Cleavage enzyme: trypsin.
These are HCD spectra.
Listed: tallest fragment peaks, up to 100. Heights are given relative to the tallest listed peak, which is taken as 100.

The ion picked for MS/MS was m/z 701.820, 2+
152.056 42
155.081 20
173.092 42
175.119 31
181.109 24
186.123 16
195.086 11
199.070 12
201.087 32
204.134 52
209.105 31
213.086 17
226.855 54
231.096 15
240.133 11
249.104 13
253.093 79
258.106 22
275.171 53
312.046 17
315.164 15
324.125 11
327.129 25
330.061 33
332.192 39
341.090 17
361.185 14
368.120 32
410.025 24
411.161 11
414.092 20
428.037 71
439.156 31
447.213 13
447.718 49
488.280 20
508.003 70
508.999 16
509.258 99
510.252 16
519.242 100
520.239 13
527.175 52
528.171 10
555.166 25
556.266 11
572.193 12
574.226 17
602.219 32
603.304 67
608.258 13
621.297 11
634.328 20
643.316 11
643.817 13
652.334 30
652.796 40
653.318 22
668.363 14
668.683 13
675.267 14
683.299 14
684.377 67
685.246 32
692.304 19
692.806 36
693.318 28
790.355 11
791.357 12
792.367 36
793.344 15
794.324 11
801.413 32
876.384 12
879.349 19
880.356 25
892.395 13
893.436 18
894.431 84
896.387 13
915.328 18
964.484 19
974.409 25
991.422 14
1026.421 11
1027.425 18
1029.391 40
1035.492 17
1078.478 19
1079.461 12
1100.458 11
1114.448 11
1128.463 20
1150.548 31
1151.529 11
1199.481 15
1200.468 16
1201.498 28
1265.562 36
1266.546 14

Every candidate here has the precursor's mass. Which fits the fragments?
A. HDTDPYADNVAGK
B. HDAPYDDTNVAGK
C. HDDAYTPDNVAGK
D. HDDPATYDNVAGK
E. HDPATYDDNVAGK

The peptide is HDDAYTPDNVAGK (C). Looking at matched b and y ions, we get 10 for A, 10 for B, 16 for C, 12 for D and 10 for E.

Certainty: firm
Fragment ions: 509.258: y10-H2O^2+; 253.093: b2; 603.304: y6; 275.171: y3; 204.134: y2; 1029.391: b9; 1265.562: y12; 692.806: prec-H2O^2+; 602.219: b5; 801.413: y8; 368.120: b3; 685.246: b6-H2O; 1150.548: y11; 439.156: b4; 327.129: int(PDN); 488.280: y5; 1128.463: b10; 964.484: y9; 574.226: a5; 1035.492: y10; 186.123: y2-H2O; 1199.481: b11; 1100.458: a10; 411.161: a4